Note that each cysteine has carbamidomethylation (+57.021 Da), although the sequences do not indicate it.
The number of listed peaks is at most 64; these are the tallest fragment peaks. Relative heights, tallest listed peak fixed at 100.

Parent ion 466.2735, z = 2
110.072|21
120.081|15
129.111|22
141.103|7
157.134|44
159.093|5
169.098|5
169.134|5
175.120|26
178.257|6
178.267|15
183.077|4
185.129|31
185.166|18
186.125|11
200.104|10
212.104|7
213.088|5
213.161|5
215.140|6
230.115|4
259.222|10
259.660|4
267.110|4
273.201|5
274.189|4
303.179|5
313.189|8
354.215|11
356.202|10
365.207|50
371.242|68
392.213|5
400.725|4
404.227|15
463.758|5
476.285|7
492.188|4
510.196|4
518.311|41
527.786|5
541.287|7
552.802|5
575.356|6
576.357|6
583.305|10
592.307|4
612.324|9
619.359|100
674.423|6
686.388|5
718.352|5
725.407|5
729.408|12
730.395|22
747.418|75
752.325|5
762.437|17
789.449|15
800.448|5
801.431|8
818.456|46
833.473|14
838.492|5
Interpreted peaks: 175.120 (y1), 274.189 (y2), 371.242 (y3), 518.311 (y4), 259.660 (y4²⁺), 619.359 (y5), 747.418 (y6), 818.456 (y7), 185.129 (b2), 313.189 (b3), 354.215 (y3-NH3), 729.408 (y6-H2O), 730.395 (y6-NH3), 365.207 (y6-H2O²⁺), 800.448 (y7-H2O), 801.431 (y7-NH3), 400.725 (y7-H2O²⁺), 157.134 (a2), 200.104 (int. AQ), 212.104 (int. QT-H2O), 230.115 (int. QT), 120.081 (F immonium)
Likeliest peptide: LAQTFPVR, probability 0.99
Modified residues: none
Chemical formula: C43H70N12O11
Precursor mass error: +4.0 ppm
Explained intensity: 64%
Bond coverage: 7 of 7
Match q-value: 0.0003
Protein match: Beta-D-glucoside glucohydrolase (RHE_PD00043, Q8KKX3)
Organism: Rhizobium etli
Further peaks fit a co-eluting peptide: LVEAGHDVVTISR (3+), giving 213.161 (b2), 476.285 (y4), 575.356 (y5), 674.423 (y6), 789.449 (y7)

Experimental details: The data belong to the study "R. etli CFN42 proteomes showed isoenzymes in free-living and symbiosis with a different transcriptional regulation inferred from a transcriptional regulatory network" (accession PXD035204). The sample was taken from Rhizobium etli CFN 42. Cleaved with trypsin. Acquired on LTQ with HCD.